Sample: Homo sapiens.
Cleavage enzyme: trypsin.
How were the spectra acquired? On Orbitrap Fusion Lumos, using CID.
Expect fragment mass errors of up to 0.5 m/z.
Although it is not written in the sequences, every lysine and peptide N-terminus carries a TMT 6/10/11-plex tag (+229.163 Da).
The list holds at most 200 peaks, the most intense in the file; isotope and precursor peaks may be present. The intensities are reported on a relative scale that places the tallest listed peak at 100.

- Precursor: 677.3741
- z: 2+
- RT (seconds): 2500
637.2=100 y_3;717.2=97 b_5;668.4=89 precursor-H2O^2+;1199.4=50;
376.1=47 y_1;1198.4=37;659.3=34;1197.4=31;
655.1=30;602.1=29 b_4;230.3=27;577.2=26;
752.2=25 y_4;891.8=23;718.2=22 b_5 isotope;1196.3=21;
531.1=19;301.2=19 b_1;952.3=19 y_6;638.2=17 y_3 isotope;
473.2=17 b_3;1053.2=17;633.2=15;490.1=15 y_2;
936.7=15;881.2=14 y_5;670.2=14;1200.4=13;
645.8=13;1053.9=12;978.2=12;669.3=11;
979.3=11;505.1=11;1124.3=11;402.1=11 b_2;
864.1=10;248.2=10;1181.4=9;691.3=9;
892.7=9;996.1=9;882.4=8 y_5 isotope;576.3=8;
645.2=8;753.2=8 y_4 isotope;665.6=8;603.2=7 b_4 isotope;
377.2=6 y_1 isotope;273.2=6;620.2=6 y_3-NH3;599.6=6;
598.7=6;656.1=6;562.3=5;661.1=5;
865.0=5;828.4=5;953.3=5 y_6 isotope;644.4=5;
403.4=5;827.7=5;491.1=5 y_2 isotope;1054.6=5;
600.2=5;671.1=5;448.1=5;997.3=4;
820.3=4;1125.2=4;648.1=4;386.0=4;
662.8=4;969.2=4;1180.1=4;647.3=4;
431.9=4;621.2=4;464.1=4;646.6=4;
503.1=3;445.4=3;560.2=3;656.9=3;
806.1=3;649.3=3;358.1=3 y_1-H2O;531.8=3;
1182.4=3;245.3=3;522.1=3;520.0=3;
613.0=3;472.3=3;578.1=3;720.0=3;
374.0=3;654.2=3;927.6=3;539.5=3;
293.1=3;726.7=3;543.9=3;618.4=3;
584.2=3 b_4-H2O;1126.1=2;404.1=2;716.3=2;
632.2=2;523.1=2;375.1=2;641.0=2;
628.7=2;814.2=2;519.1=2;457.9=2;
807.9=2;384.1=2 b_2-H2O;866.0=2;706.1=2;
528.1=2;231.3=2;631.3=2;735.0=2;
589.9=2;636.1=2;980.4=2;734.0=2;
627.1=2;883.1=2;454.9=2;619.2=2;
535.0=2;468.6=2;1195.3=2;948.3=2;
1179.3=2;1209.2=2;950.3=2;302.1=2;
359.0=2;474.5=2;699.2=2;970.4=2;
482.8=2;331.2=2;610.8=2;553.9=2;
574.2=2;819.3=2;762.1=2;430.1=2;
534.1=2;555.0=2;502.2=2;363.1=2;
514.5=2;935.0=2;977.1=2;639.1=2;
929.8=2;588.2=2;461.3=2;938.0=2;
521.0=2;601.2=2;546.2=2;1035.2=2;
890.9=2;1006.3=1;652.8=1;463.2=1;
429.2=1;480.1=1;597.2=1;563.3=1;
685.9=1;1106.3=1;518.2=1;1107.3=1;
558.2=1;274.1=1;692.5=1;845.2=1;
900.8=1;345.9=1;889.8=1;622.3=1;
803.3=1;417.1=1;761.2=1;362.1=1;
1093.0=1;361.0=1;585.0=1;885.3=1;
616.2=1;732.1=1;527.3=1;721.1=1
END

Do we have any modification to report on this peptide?
No, none to report.

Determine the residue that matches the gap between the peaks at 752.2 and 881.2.
The spacing of 129.0 matches glutamate (E), whose residue mass is 129.0.

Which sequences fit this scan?
  ATAEDFNK | very strong, 99%

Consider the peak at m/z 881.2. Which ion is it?
Peak m/z 881.2 -> y_5: the last 5 residues (EDFNK), charge 1+.